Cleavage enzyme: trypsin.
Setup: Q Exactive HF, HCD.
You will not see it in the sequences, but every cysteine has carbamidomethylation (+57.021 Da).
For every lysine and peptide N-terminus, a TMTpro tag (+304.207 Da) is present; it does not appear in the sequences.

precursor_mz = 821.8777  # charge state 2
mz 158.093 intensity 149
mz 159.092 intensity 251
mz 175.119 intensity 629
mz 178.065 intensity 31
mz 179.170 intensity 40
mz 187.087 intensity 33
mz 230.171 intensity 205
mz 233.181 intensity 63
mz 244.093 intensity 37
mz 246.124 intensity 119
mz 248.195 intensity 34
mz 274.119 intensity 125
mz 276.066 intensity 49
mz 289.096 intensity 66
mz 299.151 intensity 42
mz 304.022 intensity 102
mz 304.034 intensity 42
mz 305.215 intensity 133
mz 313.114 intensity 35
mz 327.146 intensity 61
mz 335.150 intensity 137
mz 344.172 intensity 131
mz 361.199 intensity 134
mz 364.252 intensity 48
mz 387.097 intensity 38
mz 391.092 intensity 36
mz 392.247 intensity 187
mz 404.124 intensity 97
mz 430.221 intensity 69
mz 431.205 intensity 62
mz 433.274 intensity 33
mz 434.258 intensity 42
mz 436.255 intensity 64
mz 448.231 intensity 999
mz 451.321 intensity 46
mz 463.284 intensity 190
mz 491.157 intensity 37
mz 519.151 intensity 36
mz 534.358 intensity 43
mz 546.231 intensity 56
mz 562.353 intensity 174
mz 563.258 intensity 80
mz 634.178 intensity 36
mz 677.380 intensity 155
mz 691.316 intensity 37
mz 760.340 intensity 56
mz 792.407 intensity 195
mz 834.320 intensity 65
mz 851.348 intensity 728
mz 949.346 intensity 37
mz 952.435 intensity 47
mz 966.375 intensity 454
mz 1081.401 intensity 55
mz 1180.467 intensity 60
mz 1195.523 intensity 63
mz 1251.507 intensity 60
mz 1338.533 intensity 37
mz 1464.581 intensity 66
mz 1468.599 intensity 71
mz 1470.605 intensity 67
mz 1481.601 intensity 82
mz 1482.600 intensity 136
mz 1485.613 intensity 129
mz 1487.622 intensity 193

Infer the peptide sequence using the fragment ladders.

Neutral precursor mass: 1641.741 Da, from m/z 821.8777 at charge 2+.

y ions, from the C-terminus, starting at water plus a proton (19.018):
y1 175.119: +156.101 = R
y2 361.199: +186.080 = W
y3 448.231: +87.032 = S
y4 563.258: +115.027 = D
y5 691.316: +128.058 = Q
y6 851.348: +160.032 = C(+57.02)
y7 966.375: +115.027 = D
y8 1081.401: +115.026 = D
y9 1180.467: +99.066 = V
y10 1251.507: +71.040 = A
Last y ion to whole peptide (MH+): 391.24 = S with the terminal +304.21

The b series goes from the N-terminus, and its starting value is a proton (1.007):
b1 392.247: +391.240 = S with the terminal +304.21
b2 463.284: +71.037 = A
b3 562.353: +99.069 = V
b4 677.380: +115.027 = D
b5 792.407: +115.027 = D
b6 952.435: +160.028 = C(+57.02)
b8 1195.523: +243.088 = perhaps D + Q, or E + N, or G + W (order unknown)
From the final b ion to the full peptide (MH+, water subtracted): 429.21 = a gap that this step does not resolve

SAVDDCQDSWR, calculated mass 1641.738 Da, is the peptide that was matched.

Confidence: 0.99
Labelled peaks:
448.231 → y3
851.348 → y6
175.119 → y1
966.375 → y7
159.092 → imm W
792.407 → b5
463.284 → b2
392.247 → b1
562.353 → b3
677.380 → b4
158.093 → y1-NH3
361.199 → y2
305.215 → tag ion
344.172 → y2-NH3
274.119 → int(SW)
246.124 → int(SW-CO)
404.124 → int(DCQ)
563.258 → y4
430.221 → y3-H2O
289.096 → int(CQ)
834.320 → y6-NH3
1195.523 → b8
431.205 → y3-NH3
1251.507 → y10
1180.467 → y9
546.231 → y4-NH3
1081.401 → y8
276.066 → int(DC)
364.252 → a1
952.435 → b6
534.358 → a3
691.316 → y5
491.157 → int(CQDS)
244.093 → int(QD)
949.346 → y7-NH3
519.151 → int(DDCQ)
391.092 → int(DDC)